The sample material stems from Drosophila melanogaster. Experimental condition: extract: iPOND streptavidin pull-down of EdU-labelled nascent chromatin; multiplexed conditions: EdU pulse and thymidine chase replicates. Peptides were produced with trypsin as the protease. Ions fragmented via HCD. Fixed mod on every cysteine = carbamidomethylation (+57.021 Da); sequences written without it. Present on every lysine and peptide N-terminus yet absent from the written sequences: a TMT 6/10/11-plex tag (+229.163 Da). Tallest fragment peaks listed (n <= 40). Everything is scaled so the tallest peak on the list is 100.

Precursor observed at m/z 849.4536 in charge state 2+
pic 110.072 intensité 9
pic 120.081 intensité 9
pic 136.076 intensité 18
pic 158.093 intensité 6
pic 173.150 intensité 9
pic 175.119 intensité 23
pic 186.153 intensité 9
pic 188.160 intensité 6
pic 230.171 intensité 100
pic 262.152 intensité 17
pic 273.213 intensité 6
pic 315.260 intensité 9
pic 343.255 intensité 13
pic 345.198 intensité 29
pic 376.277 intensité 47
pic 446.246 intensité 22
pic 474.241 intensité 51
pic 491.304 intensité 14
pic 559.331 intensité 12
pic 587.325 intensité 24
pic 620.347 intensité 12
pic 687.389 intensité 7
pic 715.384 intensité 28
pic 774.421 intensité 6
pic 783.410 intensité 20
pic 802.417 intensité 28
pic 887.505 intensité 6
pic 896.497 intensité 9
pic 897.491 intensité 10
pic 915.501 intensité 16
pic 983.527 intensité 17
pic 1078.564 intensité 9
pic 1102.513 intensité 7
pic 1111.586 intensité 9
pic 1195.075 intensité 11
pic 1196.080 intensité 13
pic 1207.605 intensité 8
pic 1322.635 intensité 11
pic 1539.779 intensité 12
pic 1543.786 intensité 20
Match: DEIQSLYEDK
Probability correct: 99%
Precursor error: +0.1 ppm
Bonds covered: 9 of 9
Source protein: Lamin Dm0 (Lam, P08928)
Position in protein: 284-293
Organism: Drosophila melanogaster
Residues whose order the peaks leave open: none
Peak assignments:
376.28 → y1
491.30 → y2
620.35 → y3
783.41 → y4
896.50 → y5
983.53 → y6
1111.59 → y7
345.20 → b1
474.24 → b2
587.33 → b3
715.38 → b4
802.42 → b5
915.50 → b6
1078.56 → b7
1207.61 → b8
1322.64 → b9
897.49 → b6-H2O
446.25 → a2
559.33 → a3
687.39 → a4
774.42 → a5
887.51 → a6
136.08 → Y immonium
230.17 → cleaved tag